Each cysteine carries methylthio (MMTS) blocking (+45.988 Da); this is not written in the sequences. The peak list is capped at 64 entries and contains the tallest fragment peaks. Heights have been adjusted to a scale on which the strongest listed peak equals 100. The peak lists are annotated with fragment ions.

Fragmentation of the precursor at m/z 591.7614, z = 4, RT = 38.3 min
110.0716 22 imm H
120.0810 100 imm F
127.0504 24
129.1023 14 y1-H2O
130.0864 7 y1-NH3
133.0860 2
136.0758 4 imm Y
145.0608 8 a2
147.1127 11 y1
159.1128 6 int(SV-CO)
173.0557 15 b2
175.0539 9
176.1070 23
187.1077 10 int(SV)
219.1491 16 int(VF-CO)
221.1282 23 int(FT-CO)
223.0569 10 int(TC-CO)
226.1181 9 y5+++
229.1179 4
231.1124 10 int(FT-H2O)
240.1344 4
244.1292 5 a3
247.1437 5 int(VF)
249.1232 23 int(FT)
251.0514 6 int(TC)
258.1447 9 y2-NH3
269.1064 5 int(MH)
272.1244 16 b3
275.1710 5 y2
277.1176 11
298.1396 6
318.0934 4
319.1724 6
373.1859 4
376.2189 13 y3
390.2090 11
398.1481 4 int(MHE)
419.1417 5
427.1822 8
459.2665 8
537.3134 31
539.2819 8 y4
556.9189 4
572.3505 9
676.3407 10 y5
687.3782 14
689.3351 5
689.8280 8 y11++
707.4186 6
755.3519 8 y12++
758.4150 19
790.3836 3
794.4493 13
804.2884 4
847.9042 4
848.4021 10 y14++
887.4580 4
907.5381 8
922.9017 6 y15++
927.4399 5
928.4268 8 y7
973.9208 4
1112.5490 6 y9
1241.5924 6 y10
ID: GDVFTCSVMHEALHN[+0.9840]HYTQK (55%)
Neutral mass: 2363.016 Da

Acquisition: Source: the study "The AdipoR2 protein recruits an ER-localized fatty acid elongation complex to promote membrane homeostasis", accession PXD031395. Species in the dataset: Caenorhabditis elegans and Homo sapiens. Proteolysis was carried out with trypsin. Spectra were acquired by HCD fragmentation.